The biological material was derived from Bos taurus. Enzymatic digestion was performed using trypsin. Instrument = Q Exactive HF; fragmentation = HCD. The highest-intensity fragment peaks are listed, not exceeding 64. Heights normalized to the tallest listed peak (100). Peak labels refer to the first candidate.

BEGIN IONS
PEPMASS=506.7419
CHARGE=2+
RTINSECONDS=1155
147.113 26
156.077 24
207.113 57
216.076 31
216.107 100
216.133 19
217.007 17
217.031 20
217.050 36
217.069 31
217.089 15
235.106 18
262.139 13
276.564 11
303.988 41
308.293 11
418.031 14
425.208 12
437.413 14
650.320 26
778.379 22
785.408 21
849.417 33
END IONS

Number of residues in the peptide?
Its length is 8 residues.

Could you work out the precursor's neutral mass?
Neutral mass: 1011.469 Da; formula: (m/z − 1.00728) × 2.

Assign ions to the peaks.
[(147.113, "y1 +K"), (262.139, "y2 +D"), (650.320, "y5 +M(ox)QL"), (778.379, "y6 +Q"), (849.417, "y7 +A"), (425.208, "y7++"), (235.106, "b2 +YA"), (207.113, "a2")]

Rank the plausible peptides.
YAQM(ox)QLDK
ID confidence: near certain

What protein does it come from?
Beclin-1 (BECN1, Q4A1L4), residues 254 to 261.

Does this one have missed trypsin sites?
None.

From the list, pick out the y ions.
y1, y2, y5, y6 and y7.